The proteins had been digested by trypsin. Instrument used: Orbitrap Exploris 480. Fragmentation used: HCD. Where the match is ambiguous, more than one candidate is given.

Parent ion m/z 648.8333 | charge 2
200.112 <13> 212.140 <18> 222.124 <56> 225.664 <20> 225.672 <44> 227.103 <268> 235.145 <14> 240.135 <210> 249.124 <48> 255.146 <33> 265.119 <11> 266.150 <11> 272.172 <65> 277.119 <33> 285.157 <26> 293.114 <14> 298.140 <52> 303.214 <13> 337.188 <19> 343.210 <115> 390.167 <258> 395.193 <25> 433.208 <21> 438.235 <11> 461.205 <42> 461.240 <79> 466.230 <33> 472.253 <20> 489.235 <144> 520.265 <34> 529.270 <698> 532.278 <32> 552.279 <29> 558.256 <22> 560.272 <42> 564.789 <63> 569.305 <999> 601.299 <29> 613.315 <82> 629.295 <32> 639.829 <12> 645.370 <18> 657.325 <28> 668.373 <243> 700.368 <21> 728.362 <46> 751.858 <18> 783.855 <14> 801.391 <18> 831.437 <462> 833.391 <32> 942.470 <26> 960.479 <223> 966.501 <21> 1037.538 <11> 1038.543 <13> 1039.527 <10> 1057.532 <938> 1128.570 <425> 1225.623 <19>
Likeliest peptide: APAPEYVPEAPR - near certain, 99%
Molecular formula: C59H89N15O18
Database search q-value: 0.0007
Order not shown by the fragments: P11-R12
Assigned peaks: [(212.140, "a3"), (222.124, "b3-H2O"), (227.103, "int PE"), (240.135, "b3"), (255.146, "y2-NH3"), (265.119, "int EY-CO"), (266.150, "int PAP"), (272.172, "y2"), (293.114, "int EY"), (298.140, "int APE"), (337.188, "b4"), (343.210, "y3"), (390.167, "int PEY"), (395.193, "int PAPE"), (438.235, "a5"), (461.205, "int APEY"), (466.230, "b5"), (472.253, "y4"), (489.235, "int PEYV"), (520.265, "y9-H2O(2+)"), (529.270, "y9(2+)"), (552.279, "y5-NH3"), (558.256, "int PAPEY"), (564.789, "y10(2+)"), (569.305, "y5"), (601.299, "a6"), (613.315, "y11(2+)"), (629.295, "b6"), (639.829, "precursor-H2O(2+)"), (657.325, "int PAPEYV"), (668.373, "y6"), (700.368, "a7"), (728.362, "b7"), (831.437, "y7"), (942.470, "y8-H2O"), (960.479, "y8"), (1039.527, "y9-H2O"), (1057.532, "y9"), (1128.570, "y10"), (1225.623, "y11")]